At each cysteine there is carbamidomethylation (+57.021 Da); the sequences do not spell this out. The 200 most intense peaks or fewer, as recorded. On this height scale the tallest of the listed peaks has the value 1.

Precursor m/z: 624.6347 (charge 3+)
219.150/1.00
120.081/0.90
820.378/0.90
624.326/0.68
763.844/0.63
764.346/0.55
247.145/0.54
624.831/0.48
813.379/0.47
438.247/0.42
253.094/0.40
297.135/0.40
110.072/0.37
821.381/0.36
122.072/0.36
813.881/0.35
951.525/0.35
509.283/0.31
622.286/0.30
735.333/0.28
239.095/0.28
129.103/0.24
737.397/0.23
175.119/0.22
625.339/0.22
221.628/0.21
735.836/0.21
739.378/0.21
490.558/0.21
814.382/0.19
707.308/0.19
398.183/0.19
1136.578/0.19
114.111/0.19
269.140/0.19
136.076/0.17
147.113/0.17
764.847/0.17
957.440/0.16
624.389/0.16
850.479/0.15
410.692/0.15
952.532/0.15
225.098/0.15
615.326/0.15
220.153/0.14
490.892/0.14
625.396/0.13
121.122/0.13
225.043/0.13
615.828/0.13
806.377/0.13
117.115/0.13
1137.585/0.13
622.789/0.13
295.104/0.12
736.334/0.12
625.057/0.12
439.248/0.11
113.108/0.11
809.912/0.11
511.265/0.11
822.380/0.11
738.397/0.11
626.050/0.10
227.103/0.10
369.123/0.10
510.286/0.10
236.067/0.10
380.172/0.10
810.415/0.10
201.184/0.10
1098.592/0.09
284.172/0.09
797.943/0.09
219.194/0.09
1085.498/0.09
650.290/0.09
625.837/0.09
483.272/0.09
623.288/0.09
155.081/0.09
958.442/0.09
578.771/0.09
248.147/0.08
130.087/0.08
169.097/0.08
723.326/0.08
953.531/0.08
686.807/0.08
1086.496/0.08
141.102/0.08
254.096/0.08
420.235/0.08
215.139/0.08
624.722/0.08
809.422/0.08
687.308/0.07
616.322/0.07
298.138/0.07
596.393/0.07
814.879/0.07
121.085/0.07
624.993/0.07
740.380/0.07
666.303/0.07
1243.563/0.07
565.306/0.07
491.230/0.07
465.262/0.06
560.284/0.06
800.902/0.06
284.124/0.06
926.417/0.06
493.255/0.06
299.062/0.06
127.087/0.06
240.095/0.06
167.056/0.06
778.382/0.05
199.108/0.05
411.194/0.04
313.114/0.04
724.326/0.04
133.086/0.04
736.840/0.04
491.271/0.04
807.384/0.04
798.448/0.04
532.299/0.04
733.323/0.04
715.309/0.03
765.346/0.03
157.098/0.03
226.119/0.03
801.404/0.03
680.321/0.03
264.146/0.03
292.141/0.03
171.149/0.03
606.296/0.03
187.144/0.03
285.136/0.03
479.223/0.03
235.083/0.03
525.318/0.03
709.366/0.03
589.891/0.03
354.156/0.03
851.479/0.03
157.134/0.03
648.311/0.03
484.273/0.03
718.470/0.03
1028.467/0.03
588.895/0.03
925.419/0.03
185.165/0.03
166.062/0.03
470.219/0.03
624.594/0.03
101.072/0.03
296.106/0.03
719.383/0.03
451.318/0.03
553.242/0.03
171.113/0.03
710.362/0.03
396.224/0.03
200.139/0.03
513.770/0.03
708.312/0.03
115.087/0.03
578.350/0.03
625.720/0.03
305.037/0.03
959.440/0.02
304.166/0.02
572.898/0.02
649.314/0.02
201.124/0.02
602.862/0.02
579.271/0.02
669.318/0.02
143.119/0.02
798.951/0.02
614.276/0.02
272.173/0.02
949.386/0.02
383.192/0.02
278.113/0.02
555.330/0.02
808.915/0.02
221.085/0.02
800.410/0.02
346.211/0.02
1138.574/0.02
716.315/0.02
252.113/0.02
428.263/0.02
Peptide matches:
1. FVVGPESAGAHPGPACYR | 99%
Modified residues: only the fixed ones | Formula: C83H122N24O24S | Theoretical neutral mass: 1870.8785 Da | Precursor error: +2.0 ppm | Intensity explained: 45% | Protein's organism: Homo sapiens | Measured neutral mass: 1870.882 Da
Explained peaks: [(110.072, "Imm-H"), (120.081, "Imm-F"), (121.085, "Imm-F 13C"), (127.087, "internal GP-CO"), (129.103, "internal VG-CO"), (136.076, "Imm-Y"), (141.102, "internal PA-CO"), (155.081, "internal GP"), (157.098, "internal VG"), (169.097, "internal PA"), (175.119, "y1"), (199.108, "internal PE-CO"), (219.150, "a2"), (220.153, "a2 13C"), (226.119, "internal GPA"), (227.103, "internal PE"), (247.145, "b2"), (248.147, "b2 13C"), (284.124, "internal GPE"), (292.141, "internal HPG"), (346.211, "b3"), (383.192, "internal VGPE"), (410.692, "y7 2+"), (411.194, "y7 2+ 13C"), (479.223, "y8 2+"), (578.771, "y11 2+"), (579.271, "y11 2+ 13C"), (622.286, "y12 2+"), (622.789, "y12 2+ 13C"), (623.288, "y12 2+ 13C2"), (666.303, "y5"), (686.807, "y13 2+"), (687.308, "y13 2+ 13C"), (723.326, "y6"), (724.326, "y6 13C"), (735.333, "y14 2+"), (735.836, "y14 2+ 13C"), (736.334, "y14 2+ 13C2"), (736.840, "y14 2+ 13C3"), (763.844, "y15 2+"), (764.346, "y15 2+ 13C"), (764.847, "y15 2+ 13C2"), (765.346, "y15 2+ 13C3"), (813.379, "y16 2+"), (813.881, "y16 2+ 13C"), (814.382, "y16 2+ 13C2"), (814.879, "y16 2+ 13C3"), (820.378, "y7"), (821.381, "y7 13C"), (822.380, "y7 13C2"), (957.440, "y8"), (958.442, "y8 13C"), (959.440, "y8 13C2"), (1028.467, "y9"), (1085.498, "y10"), (1086.496, "y10 13C"), (1243.563, "y12")]

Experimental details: The sample derives from Homo sapiens. Conditions of this sample: material: kidney tissue; method: LC-MS/MS, Q Exactive HF. Acquired with HCD fragmentation.